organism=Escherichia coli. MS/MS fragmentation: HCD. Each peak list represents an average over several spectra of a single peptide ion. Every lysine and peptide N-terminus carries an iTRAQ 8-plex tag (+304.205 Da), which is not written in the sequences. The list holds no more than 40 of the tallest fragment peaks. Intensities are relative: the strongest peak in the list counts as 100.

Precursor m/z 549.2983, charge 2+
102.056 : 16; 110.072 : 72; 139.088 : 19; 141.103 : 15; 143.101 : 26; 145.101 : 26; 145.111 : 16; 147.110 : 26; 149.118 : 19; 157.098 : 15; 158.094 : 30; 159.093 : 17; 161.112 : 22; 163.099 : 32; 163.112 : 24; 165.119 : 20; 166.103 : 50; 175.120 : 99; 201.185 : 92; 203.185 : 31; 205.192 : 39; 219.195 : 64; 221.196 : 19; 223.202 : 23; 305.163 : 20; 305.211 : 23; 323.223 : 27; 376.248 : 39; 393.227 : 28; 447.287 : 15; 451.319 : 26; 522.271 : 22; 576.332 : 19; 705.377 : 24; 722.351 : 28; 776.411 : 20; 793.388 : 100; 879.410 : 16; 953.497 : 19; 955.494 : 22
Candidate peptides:
* AAEEAFR: firm
PTMs: only the fixed ones | Intensity explained: 30% | Source protein: Xaa-Pro dipeptidase (pepQ, P21165) | Position in protein: 183-189 | Residues the ladder does not order: none
Interpreted peaks:
175.12 y1 +R
393.23 y3 +AF
522.27 y4 +E
722.35 y6 +AE
376.25 b1 +A
447.29 b2 +A
576.33 b3 +E
705.38 b4 +E
776.41 b5 +A
158.09 y1-NH3
305.16 y2-NH3
102.06 imm E
305.21 cleaved tag